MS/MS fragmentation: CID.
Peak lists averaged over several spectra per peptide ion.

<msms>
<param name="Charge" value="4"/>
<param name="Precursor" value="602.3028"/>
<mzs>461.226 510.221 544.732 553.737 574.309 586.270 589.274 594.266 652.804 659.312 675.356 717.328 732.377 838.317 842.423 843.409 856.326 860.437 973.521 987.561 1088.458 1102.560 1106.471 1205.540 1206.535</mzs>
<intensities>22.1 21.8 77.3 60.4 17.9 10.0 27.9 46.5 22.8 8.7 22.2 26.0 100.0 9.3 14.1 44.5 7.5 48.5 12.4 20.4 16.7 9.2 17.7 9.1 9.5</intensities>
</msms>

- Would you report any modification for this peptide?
  No, there is none to report.

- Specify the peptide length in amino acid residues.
  23 residues in total.

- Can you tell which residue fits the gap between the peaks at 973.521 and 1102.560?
  Here the gap is 129.039, a match for glutamate (E) with its residue mass of 129.043.

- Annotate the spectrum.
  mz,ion
461.226,y4
574.309,y5
675.356,y6
732.377,y7
860.437,y8
973.521,y9
1102.560,y10
659.312,b6
510.221,b10^2
1106.471,b11
553.737,b11^2
1205.540,b12
652.804,b13^2
717.328,b14^2
842.423,y8-H2O
843.409,y8-NH3
1088.458,b11-H2O
544.732,b11-H2O^2
594.266,b12-H2O^2
1206.535,b12 13C

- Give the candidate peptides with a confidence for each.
  LHEAHAGSSESVVEIQGTLDQAK, 99%

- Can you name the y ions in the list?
  y4, y5, y6, y7, y8, y9 and y10.

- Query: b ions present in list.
  b6, b10, b11, b12, b13 and b14.